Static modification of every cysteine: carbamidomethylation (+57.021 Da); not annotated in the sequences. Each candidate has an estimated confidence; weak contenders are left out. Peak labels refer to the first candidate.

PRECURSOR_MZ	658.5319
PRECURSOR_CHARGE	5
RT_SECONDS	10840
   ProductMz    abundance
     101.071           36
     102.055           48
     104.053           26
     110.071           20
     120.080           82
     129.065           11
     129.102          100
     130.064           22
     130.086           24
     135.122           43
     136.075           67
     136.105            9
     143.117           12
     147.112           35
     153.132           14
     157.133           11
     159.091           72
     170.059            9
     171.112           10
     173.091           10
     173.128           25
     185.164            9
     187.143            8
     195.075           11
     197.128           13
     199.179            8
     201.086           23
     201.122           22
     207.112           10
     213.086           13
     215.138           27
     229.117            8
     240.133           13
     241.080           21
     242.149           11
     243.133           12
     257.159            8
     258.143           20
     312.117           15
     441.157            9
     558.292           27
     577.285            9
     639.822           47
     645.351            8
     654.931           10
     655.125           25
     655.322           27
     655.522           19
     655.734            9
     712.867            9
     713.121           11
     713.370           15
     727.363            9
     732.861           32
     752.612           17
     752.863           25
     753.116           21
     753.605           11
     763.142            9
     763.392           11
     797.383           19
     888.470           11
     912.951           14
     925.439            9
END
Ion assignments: Q immonium at 101.071; E immonium at 102.055; y1-H2O at 129.102; y1-NH3 at 130.086; Y immonium at 136.075; y1 at 147.112; W immonium at 159.091; a2 at 213.086; b2 at 241.080; y2-H2O at 257.159; y2-NH3 at 258.143; b3 at 312.117; b4 at 441.157; y9²⁺ at 558.292; internal-WYAR at 577.285; y10²⁺ at 639.822; y5 at 645.351; parent-NH3⁵⁺ at 655.125; parent-NH3⁵⁺+i at 655.322; parent-NH3⁵⁺+2i at 655.522; b12²⁺ at 727.363; y11²⁺ at 732.861; y12²⁺ at 797.383; b15²⁺ at 912.951
Interpretation: (pyro)-QEAEWKEKAIKELEEWYARQDEQLQK - highly likely
Mods: cyclisation to pyroglutamate on the N-terminus | Calculated mass: 3287.6099 Da | Matched intensity: 52% | From protein: Clathrin light chain A (CLTA, P09496) | Species: Homo sapiens | Measured neutral mass: 3287.623 Da

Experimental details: Derived from Homo sapiens. Protease used: trypsin. The experiment used HCD for fragmentation.